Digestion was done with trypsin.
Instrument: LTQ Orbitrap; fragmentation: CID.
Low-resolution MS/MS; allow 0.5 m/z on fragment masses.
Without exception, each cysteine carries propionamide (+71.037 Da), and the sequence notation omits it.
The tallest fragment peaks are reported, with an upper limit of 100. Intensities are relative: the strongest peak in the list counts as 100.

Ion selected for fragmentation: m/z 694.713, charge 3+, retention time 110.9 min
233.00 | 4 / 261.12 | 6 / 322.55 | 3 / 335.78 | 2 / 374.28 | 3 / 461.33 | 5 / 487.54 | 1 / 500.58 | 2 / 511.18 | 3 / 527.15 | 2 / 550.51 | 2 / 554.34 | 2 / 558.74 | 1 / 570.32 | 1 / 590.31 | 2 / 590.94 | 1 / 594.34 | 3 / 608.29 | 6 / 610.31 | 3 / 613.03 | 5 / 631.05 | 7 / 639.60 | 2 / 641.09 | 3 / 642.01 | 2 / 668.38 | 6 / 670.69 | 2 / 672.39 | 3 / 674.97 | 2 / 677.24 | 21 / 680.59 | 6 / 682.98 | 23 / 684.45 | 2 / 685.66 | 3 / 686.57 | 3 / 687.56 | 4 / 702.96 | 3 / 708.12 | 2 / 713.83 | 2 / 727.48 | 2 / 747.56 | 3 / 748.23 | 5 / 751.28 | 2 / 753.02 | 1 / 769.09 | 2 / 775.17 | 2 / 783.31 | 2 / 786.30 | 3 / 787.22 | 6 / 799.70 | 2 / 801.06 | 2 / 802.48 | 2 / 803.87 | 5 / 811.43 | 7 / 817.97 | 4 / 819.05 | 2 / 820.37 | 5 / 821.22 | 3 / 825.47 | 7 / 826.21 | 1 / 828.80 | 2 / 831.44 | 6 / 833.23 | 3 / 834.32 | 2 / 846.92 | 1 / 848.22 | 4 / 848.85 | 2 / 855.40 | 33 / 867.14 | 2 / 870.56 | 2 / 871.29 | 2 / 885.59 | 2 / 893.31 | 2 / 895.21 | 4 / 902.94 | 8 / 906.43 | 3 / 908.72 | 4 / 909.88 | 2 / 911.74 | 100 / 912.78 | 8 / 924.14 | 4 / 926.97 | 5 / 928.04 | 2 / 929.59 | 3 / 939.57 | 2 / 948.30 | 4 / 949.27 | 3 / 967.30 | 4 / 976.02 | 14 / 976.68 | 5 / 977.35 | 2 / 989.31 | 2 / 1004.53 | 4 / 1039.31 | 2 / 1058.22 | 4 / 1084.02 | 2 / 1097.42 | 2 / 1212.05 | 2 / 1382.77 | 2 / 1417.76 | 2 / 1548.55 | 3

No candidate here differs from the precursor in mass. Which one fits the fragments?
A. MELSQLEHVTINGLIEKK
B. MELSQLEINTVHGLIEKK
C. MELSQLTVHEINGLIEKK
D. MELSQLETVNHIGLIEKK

Answer: C

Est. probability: 0.99
Peak assignments:
y6: 687.56
y13 2+: 747.56
y15 2+: 855.40
y16 2+: 911.74
y17 2+: 976.02
b2: 261.12
b3: 374.28
b4: 461.33